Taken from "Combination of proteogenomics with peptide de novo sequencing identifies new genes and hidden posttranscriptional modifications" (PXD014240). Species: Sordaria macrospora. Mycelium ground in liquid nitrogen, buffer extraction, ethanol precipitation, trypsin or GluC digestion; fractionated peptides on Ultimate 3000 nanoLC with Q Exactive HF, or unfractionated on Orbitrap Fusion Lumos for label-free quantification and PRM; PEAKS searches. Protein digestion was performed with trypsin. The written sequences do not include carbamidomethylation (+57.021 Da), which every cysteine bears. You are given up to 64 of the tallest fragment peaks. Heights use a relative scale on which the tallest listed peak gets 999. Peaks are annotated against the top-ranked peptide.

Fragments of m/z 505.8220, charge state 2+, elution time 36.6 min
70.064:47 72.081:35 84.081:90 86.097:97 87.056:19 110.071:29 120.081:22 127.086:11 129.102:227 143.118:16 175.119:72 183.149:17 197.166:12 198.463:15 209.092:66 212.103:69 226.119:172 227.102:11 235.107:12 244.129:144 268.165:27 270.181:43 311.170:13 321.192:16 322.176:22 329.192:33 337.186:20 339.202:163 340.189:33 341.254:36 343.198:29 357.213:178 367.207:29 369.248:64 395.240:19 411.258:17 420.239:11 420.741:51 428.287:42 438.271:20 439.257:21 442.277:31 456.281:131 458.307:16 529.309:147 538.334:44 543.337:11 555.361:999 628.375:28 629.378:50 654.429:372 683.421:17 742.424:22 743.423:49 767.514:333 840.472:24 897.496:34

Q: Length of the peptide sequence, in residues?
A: A total of 9 residues.

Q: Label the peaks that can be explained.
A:
y5	555.361
y6	654.429
y7	767.514
b3	357.213
b2-H2O	226.119
b3-H2O	339.202
b2	244.129
b4	456.281
imm L/I	86.097
imm K-NH3	84.081
y1	175.119
imm P	70.064
y5-NH3	538.334
a4	428.287
int KLV	341.254
imm V	72.081
b3-NH3	340.189
b5-H2O^2	268.165
b4-NH3	439.257
b4-H2O	438.271
y4	458.307
b2-NH3	227.102

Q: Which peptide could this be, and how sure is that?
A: DKLVPVALR
Confidence: 0.99
Alternatives: none
Probably co-isolated: LGPNVSIGPR, charge 2, m/z 505.29; its peaks: y3 329.192, y4 442.277, y5 529.309, y6 628.375, y7 742.424